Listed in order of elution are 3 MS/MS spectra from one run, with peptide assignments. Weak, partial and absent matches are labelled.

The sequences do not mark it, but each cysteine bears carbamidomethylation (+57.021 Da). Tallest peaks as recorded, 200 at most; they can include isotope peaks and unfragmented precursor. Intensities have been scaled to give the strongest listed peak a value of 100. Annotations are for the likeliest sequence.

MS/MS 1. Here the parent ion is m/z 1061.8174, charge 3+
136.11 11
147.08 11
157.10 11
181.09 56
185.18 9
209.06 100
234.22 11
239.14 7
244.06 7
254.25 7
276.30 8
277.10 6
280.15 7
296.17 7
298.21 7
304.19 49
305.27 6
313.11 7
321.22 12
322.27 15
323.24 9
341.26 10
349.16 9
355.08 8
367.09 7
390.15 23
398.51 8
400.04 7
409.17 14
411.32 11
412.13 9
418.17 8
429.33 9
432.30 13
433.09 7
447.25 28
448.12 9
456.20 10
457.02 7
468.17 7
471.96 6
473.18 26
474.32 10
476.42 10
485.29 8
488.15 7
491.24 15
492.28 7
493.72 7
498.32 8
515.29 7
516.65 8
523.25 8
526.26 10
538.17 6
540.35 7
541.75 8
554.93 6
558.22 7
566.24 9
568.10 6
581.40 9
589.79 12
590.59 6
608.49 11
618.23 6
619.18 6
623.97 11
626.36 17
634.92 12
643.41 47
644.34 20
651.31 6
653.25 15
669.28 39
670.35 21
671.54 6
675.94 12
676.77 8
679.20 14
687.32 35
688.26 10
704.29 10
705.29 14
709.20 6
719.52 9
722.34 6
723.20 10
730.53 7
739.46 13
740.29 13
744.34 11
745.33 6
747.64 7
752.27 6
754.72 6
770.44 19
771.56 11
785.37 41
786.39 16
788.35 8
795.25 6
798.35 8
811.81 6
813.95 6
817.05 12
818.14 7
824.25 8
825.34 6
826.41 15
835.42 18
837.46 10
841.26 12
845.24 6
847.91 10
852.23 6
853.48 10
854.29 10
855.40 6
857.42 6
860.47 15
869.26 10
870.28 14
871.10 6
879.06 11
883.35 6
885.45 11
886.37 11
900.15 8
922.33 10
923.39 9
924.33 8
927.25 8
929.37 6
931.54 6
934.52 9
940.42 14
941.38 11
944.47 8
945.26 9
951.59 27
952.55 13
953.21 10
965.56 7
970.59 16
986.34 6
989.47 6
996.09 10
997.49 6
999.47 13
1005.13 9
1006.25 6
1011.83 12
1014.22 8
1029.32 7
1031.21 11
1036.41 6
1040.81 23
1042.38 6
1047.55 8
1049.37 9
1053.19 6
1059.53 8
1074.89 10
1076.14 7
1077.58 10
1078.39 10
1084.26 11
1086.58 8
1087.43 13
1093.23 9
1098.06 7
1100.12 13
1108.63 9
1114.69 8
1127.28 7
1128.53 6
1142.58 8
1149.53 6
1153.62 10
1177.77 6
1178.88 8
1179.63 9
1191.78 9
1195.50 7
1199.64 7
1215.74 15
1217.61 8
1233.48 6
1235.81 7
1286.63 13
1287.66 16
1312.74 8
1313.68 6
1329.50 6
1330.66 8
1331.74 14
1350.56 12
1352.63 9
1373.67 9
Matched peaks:
147.08	y1
181.09	a2
209.06	b2
234.22	y2
304.19	b3-H2O or y3-NH3
321.22	y3
322.27	b3
390.15	y4-H3PO4
409.17	b4
488.15	y4
491.24	y5-H3PO4
538.17	b5
589.79	b11++
653.25	b6
687.32	y7-H3PO4
722.34	b7-H2O
740.29	b7
785.37	y7
786.39	y7 13C
788.35	y8-H3PO4
835.42	b8-H2O
853.48	b8
886.37	y8
940.42	b9
941.38	b9 13C
999.47	y9
1077.58	b10
1086.58	y10
1330.66	y14-H3PO4
1331.74	y13
Putative IDs:
1) HALSEDSISHTGNGSSSSPSSASLTPVTS(+79.97)SSK via the M+1 peak (0.60)
2) HALSEDSISHTGN(+0.98)GSSSSPSSASLT(+79.97)PVTSSSK (0.25)
3) HALSEDSISHTGNGSSSSPSSASLTPVT(+79.97)SSSK via the M+1 peak (0.10)

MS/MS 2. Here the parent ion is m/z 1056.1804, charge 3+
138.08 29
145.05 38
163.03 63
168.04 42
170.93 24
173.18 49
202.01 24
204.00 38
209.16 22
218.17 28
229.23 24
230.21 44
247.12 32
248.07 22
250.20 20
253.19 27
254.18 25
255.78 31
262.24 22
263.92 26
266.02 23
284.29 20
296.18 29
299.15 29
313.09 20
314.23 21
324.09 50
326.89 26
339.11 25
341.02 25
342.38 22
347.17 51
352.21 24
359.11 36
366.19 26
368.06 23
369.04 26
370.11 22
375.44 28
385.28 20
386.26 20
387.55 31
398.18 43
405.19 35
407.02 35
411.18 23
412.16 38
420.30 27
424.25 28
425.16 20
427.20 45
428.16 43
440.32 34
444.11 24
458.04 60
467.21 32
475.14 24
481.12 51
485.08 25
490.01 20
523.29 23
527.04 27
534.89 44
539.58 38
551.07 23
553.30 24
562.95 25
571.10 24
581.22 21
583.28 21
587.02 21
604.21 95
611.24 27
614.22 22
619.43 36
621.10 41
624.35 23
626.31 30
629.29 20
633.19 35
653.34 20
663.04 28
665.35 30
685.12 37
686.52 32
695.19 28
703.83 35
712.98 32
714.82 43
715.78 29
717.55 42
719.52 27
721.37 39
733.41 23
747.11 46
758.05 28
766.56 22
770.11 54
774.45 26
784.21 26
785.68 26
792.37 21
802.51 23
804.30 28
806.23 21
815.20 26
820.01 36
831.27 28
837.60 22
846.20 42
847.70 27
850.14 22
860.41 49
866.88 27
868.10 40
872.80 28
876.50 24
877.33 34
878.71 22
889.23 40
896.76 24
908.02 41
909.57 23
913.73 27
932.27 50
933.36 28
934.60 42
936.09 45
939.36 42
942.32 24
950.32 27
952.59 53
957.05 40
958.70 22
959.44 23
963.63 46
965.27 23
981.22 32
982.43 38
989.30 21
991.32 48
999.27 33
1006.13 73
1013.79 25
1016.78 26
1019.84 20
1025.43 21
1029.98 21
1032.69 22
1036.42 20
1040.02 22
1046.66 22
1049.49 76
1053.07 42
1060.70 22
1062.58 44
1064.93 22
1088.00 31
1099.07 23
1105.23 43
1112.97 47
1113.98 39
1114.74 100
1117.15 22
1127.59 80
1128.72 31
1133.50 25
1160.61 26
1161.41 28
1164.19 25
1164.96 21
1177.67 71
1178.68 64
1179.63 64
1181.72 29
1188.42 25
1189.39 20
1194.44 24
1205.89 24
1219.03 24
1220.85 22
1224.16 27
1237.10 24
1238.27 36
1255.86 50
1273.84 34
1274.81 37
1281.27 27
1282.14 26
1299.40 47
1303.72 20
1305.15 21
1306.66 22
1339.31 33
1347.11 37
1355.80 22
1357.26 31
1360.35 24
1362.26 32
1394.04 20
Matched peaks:
145.05	a2
173.18	b2
218.17	y2
230.21	b3
347.17	y3
359.11	b4
604.21	y5
717.55	y6
876.50	y16++
939.36	b9
963.63	y18++
999.27	y19++
1019.84	b20++ or b21-H3PO4++
1049.49	y20++
1127.59	y10
1128.72	y10 13C
1220.85	y23++
1255.86	y11
Putative IDs:
1) GDGEIS(+79.97)SNVETASSVNPSVKPQNAIKEEAK via the M+1 peak (0.65)
2) GDGEISS(+79.97)NVETASSVNPSVKPQNAIKEEAK via the M+1 peak (0.35)
The peaks do not settle the modification site.

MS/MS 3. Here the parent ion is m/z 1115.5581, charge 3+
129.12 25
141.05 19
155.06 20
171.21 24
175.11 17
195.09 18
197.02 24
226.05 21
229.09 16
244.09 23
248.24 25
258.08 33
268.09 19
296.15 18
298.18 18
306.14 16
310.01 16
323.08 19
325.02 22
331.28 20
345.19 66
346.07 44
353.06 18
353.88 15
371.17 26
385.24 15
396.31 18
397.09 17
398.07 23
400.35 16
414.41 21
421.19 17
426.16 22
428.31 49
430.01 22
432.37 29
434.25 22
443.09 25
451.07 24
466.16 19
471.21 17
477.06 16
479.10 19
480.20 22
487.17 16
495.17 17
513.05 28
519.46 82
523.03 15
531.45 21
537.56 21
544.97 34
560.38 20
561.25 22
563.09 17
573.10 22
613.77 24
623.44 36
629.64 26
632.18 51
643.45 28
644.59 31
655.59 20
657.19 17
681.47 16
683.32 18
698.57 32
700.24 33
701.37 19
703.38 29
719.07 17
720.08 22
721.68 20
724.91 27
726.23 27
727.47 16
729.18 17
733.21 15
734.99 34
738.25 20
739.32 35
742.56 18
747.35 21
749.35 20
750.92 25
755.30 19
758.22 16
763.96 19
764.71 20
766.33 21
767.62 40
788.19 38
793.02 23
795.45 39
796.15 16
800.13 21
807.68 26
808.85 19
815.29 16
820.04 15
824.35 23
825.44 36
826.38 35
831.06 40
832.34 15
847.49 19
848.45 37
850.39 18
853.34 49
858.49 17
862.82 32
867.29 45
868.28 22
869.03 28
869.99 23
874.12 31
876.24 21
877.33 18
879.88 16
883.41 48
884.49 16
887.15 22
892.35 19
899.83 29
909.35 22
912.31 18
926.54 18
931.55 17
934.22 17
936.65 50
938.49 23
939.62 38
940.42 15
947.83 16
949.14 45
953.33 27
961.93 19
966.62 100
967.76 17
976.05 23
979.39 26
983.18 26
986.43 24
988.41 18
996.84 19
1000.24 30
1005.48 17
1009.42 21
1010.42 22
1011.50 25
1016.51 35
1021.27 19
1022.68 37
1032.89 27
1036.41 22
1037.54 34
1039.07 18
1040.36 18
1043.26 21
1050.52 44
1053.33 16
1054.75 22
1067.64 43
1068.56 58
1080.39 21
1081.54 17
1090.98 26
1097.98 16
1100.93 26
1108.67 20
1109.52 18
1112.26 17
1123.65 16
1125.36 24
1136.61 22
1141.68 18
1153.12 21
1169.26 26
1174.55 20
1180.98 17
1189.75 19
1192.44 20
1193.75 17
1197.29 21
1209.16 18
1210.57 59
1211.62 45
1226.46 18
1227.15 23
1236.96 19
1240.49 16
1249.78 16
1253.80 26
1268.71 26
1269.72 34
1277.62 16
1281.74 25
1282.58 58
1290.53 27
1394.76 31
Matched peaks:
129.12	y1-H2O
171.21	b2
248.24	y2
345.19	y3
428.31	b4
847.49	y17++
848.45	y8
883.41	b16++
966.62	b9
967.76	b9 13C
983.18	b19-H3PO4++
1067.64	b10 or b20++
1123.65	y11
1136.61	b11-H2O
1210.57	y12
1211.62	y12 13C
1268.71	b12
1394.76	y14
Putative IDs:
1) AVTRPQLSLTSNS(+79.97)NTDLALASSSTDTLSSPTK via the M+1 peak (0.55)
2) AVTRPQLSLTSNSNT(+79.97)DLALASSSTDTLSSPTK via the M+1 peak (0.30)
3) AVTRPQLSLTS(+79.97)NSNTDLALASSSTDTLSSPTK via the M+1 peak (0.10)
The peaks do not settle the modification site.

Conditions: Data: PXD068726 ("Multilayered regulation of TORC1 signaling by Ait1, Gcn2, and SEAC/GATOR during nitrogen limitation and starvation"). Sample species: Saccharomyces cerevisiae. Cleaved with trypsin. The peptides were measured on Orbitrap Fusion Lumos. MS2 resolution: low (0.5 m/z tolerance).